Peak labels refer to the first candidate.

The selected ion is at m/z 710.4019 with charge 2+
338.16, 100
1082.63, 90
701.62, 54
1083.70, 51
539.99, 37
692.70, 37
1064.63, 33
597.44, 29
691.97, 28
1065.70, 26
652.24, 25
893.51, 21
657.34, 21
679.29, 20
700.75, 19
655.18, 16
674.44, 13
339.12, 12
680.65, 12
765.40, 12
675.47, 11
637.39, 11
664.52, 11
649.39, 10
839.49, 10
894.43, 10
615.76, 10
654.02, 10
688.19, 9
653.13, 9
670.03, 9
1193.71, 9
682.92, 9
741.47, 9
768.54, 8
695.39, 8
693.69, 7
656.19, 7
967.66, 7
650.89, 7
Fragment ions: 338.16: y2+, 652.24: y5+, 765.40: y6+, 893.51: y7+, 539.99: y9++, 1193.71: y10+, 597.44: y10++, 654.02: y11++, 768.54: b7+, 839.49: b8+, 967.66: b9+, 1082.63: b10+, 637.39: b6-H2O+, 1064.63: b10-H2O+, 701.62: precursor-H2O++, 653.13: y5+ isotope, 894.43: y7+ isotope, 1065.70: b10-H2O+ isotope, 1083.70: b10+ isotope
Sequence: ILDGKQIAKDYR 99%
Modifications: none
Monoisotopic mass: 1418.7882 Da
Taxon: Staphylococcus aureus

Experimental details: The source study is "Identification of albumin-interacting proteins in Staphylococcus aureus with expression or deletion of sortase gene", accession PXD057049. Material from Staphylococcus aureus was analysed. Cleaved with trypsin. Instrument: LTQ Orbitrap Elite; fragmentation: CID. Fragment m/z values are accurate only to about 0.5.